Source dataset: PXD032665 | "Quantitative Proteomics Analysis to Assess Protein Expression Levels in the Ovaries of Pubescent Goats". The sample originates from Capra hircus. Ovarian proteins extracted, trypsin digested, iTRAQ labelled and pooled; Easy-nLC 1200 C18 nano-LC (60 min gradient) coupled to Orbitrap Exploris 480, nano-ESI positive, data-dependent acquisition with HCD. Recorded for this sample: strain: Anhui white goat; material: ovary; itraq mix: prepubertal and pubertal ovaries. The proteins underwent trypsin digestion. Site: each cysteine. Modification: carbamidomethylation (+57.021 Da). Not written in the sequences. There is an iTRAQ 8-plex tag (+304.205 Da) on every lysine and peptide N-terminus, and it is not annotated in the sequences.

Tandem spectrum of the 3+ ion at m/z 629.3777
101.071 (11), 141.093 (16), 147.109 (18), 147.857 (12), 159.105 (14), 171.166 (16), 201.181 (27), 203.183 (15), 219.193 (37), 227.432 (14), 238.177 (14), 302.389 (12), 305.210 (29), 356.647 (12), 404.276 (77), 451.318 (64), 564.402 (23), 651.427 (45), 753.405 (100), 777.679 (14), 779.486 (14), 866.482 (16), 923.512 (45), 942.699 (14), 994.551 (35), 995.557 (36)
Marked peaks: y1 at 451.318; y2 at 564.402; y3 at 651.427; y4 at 779.486; b1 at 404.276; b4 at 753.405; b5 at 866.482; b6 at 923.512; b7 at 994.551; Q immonium at 101.071; tag ion at 305.210; b7 isotope at 995.557
Putative IDs:
  VFSDIGAIQSLK (99%)
Modified residues: only the fixed ones | Theoretical neutral mass: 1885.1134 Da | Precursor mass error: -1.1 ppm | Backbone bonds with an ion: 9 of 11 | Protein's organism: Capra hircus | Stretches of unproven order: F2-D4